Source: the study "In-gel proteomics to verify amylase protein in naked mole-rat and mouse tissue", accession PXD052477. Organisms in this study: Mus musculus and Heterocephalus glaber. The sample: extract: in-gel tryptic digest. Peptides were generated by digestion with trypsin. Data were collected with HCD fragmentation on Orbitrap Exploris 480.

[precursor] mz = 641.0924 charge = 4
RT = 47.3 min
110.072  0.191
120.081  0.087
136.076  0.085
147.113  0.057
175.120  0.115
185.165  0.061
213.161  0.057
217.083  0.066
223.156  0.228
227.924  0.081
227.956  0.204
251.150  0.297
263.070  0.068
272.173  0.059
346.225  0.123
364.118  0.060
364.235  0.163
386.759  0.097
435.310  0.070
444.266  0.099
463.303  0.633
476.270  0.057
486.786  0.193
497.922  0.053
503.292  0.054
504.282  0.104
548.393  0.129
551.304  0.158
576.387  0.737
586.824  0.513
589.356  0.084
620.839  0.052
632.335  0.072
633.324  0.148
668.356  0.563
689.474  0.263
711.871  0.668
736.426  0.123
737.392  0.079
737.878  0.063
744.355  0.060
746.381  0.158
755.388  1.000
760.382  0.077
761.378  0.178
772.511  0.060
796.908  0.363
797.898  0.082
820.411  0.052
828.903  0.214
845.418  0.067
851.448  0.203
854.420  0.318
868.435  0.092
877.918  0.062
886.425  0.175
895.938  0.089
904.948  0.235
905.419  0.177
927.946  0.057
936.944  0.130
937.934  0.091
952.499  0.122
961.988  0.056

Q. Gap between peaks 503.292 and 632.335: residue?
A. The match is glutamate (E): gap 129.043, residue mass 129.043.

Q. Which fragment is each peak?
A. 755.388 is y14++, 576.387 is b5, 711.871 is y13++, 463.303 is b4, 668.356 is y12++, 586.824 is y11++, 796.908 is y15-CH4SO++, 854.420 is y16-CH4SO++, 251.150 is b2, 689.474 is b6, 904.948 is y17-CH4SO++, 223.156 is a2, 828.903 is y15++, 486.786 is y9++, 110.072 is imm. H, 886.425 is y16++, 364.235 is b3, 551.304 is y10++, 746.381 is y14-H2O++, 936.944 is y17++, 548.393 is a5, 346.225 is b3-H2O, 175.120 is y1, 386.759 is b7-H2O++, 136.076 is imm. Y, 632.335 is y6, 435.310 is a4, 263.070 is int DM(+15.99), 217.083 is int TD, 185.165 is int LV-CO, 364.118 is int TDM(+15.99), 772.511 is b7-H2O, 213.161 is int LV, 927.946 is y17-H2O++, 503.292 is y5

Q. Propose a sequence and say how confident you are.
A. HILVILTDM(+15.99)SSYAEALREVSAAR
Confidence: 0.99

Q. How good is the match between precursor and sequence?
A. The error is +3.3 ppm, given a calculated m/z of 641.0903.